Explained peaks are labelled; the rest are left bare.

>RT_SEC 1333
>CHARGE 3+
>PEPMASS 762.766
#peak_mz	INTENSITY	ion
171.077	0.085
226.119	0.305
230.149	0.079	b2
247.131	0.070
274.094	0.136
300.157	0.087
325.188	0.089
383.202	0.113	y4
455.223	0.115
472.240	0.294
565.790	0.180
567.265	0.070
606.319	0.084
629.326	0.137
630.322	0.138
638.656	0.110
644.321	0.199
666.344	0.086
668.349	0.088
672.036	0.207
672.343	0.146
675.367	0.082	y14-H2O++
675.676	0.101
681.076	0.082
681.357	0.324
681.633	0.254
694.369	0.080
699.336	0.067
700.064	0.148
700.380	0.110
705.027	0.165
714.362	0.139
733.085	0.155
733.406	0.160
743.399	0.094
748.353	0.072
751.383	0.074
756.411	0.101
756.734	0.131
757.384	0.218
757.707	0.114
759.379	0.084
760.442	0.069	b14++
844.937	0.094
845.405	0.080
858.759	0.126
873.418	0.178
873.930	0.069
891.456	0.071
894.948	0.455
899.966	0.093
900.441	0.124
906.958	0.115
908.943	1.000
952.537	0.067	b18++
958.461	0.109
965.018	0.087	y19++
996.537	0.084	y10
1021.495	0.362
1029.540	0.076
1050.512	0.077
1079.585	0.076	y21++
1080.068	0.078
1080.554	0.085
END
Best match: KTKEGVLYVGSKTKEGVVHGVA (0.90)
Mods: none | Molecular formula: C102H172N28O31 | Calculated monoisotopic mass: 2285.2743 Da | Bond coverage: 6 of 21 | Source protein: Alpha-synuclein (SNCA, P37840) | Protein positions: 32-53 | Order taken from the database: E4-K12, T13-K14, E15-V18, H19-A22

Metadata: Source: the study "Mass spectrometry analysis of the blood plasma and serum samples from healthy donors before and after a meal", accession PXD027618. Material from Homo sapiens was analysed. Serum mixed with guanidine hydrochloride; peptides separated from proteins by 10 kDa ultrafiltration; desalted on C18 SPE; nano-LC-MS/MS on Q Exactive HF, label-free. Experimental condition: material: blood serum; clinical group: healthy; extract: endogenous peptides (below 10 kDa ultrafiltrate, C18 desalted). The experiment did not involve protease digestion of the sample. Instrument used: Q Exactive HF.